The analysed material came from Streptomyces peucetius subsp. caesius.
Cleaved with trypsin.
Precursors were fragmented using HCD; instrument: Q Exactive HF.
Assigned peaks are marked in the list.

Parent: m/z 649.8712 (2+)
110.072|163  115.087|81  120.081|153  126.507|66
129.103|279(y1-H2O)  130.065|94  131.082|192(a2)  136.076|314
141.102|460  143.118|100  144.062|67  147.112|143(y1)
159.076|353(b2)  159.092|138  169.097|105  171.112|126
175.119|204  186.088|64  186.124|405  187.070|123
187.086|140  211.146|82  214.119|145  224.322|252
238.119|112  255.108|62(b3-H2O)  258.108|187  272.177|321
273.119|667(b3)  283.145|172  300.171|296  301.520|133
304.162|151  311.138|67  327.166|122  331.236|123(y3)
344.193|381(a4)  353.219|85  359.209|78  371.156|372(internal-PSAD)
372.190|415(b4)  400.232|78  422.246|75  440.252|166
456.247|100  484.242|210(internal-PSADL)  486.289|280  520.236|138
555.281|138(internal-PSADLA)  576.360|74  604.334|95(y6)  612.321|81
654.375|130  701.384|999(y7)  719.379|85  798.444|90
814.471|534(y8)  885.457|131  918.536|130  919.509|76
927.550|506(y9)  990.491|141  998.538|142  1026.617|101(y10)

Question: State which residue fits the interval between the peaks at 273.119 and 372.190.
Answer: The residue matching the gap of 99.071 is valine (V), residue mass 99.068.

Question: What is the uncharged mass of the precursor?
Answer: Using (m/z − 1.00728) × 2, the mass is 1297.728 Da.

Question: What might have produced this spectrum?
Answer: SANVILPSADLAK - near certain, 99%

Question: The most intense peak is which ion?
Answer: Peak at m/z 701.384, assigned y7: the last 7 residues (PSADLAK), charge 1+.